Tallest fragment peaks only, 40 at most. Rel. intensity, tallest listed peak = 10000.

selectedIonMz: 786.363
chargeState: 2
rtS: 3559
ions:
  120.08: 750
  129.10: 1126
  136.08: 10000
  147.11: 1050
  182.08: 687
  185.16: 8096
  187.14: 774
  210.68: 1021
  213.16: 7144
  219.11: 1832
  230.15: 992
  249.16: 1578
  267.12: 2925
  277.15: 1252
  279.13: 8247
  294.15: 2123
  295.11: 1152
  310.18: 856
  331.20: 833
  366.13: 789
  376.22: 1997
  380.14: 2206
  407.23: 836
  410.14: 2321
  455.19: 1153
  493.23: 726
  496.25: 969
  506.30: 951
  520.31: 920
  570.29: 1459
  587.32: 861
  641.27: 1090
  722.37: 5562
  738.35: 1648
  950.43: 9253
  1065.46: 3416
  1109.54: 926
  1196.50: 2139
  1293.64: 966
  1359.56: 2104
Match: VLYMDPDNQWYK
Posterior probability: 0.99
Monoisotopic mass: 1570.7126 Da | Share of listed intensity explained: 65% | Backbone bonds with an ion: 8 of 11 | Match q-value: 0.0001 | Observed mass: 1570.711 Da | Residues whose order the peaks leave open: V1-L2, P6-D7, N8-Q9
Assignments: y(1)-H2O+ (129.10), imm. Y (136.08), y(1)+ (147.11), a(2)+ (185.16), b(2)+ (213.16), int(LY-CO) (249.16), int(YM-CO) (267.12), int(LY) (277.15), int(YM) (295.11), y(2)+ (310.18), b(3)+ (376.22), int(YMD) (410.14), int(PDNQ) (455.19), y(3)+ (496.25), int(PDNQW) (641.27), y(5)+ (738.35), y(7)+ (950.43), y(8)+ (1065.46), y(9)+ (1196.50), y(10)+ (1359.56)

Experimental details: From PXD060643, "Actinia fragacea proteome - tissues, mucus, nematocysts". The biological material was derived from Actinia fragacea. The sample: material: nematocysts; extract: SDT buffer protein extract, trypsin digest. The proteins were cleaved with trypsin. The data come from Q Exactive HF.